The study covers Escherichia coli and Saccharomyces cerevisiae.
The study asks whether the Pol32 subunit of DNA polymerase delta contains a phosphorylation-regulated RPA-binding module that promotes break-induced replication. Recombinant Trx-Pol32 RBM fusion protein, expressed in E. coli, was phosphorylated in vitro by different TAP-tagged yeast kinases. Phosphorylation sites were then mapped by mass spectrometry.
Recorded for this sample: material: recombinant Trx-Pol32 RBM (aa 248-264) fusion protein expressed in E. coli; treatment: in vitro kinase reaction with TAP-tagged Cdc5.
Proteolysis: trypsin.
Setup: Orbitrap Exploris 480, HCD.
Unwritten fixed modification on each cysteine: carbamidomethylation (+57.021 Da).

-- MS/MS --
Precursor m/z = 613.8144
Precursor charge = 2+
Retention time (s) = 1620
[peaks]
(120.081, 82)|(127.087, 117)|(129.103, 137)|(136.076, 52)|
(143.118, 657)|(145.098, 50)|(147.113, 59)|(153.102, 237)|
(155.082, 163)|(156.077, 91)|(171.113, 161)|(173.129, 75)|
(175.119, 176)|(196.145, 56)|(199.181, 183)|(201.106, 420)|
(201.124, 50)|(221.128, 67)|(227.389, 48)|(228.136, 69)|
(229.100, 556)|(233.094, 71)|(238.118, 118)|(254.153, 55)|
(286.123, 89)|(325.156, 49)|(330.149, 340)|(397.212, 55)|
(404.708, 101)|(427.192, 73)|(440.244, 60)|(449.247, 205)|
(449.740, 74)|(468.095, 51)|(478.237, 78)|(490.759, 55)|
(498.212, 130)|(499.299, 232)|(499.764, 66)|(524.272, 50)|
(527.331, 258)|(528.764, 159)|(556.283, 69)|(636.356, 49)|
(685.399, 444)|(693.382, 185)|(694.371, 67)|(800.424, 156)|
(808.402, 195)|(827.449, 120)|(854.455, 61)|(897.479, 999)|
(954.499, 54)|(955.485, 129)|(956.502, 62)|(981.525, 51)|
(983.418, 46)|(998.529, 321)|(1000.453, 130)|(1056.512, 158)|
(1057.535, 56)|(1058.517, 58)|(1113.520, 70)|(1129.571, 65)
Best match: PMTPDGTPVVGR
Conf.: confident, 99%
PTMs: none
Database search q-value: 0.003
Source protein: D-amino acid dehydrogenase (dadA, P0A6J7)
Location: 356-367
Species: Escherichia coli
Peaks accounted for: 175.119 (y1) | 201.106 (a2) | 229.100 (b2) | 233.094 (int MT) | 330.149 (b3) | 440.244 (y9-H2O²⁺) | 449.247 (y9²⁺) | 490.759 (y10-H2O²⁺) | 499.764 (y10²⁺) | 527.331 (y5) | 556.283 (y11-H2O²⁺) | 685.399 (y7) | 800.424 (y8) | 897.479 (y9) | 998.529 (y10) | 1129.571 (y11)